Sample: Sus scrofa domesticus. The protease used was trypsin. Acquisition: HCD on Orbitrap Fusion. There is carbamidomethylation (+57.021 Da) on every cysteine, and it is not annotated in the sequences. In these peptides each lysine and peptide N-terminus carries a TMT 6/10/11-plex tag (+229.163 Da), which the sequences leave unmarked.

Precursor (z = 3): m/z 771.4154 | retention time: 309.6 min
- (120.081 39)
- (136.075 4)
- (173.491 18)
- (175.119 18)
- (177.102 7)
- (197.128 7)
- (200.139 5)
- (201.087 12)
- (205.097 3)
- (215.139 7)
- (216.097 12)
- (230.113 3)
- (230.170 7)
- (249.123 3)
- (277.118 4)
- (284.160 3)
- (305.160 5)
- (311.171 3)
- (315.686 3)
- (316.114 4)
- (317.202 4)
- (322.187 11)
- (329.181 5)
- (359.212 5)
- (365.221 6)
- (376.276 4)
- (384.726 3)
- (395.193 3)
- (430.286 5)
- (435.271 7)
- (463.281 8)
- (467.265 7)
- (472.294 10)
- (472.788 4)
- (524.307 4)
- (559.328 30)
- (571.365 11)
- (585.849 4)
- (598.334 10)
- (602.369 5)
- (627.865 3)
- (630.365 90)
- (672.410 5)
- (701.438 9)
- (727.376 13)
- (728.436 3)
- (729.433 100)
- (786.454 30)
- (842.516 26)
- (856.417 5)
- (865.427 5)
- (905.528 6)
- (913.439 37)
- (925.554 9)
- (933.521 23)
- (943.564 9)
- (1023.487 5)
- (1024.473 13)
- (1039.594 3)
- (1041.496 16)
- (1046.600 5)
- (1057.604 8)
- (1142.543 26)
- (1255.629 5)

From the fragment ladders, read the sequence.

The precursor has m/z 771.4154 and charge 3+, which gives a neutral mass of 2311.224 Da.

The y series goes from the C-terminus, and its starting value is water plus a proton (19.018):
y1 175.119: +156.101 = R
y2 322.187: +147.068 = F
y3 435.271: +113.084 = L/I
y4 598.334: +163.063 = Y
y5 727.376: +129.042 = E
y6 856.417: +129.041 = E
y7 913.439: +57.022 = G
y8 1041.496: +128.057 = Q
y9 1142.543: +101.047 = T
y10 1255.629: +113.086 = L/I
Taking the last y ion from MH+ leaves 1056.60 = a gap, left open

b series, N-terminal end first, starting from the mass of a proton (1.007):
b1 317.202: +316.195 = S with the terminal +229.16
b2 430.286: +113.084 = L/I
b3 559.328: +129.042 = E
b4 630.365: +71.037 = A
b5 729.433: +99.068 = V
b6 842.516: +113.083 = L/I
b7 943.564: +101.048 = T
b8 1057.604: +114.040 = N

With a calculated mass of 2311.226 Da, SLEAVITNLTQGEEYLFR is the matched peptide. Caveat: nothing in these steps tells L from I.

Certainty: high, 99%
Peaks accounted for: 120.081 is imm F, 136.075 is imm Y, 175.119 is y1, 197.128 is int IT-H2O, 201.087 is int EA, 215.139 is int IT, 216.097 is int TN, 230.113 is int TQ, 230.170 is cleaved tag, 305.160 is y2-NH3, 311.171 is int ITN-H2O, 316.114 is int GEE, 317.202 is b1, 322.187 is y2, 329.181 is int ITN, 430.286 is b2, 435.271 is y3, 559.328 is b3, 598.334 is y4, 602.369 is a4, 630.365 is b4, 701.438 is a5, 727.376 is y5, 729.433 is b5, 842.516 is b6, 856.417 is y6, 913.439 is y7, 925.554 is b7-H2O, 943.564 is b7, 1023.487 is y8-H2O, 1024.473 is y8-NH3, 1039.594 is b8-H2O, 1041.496 is y8, 1057.604 is b8, 1142.543 is y9, 1255.629 is y10
Likely also present: EIVTNFLAGFEA (2+), giving 472.294 is b2, 571.365 is b3, 672.410 is b4, 786.454 is b5, 933.521 is b6, 1046.600 is b7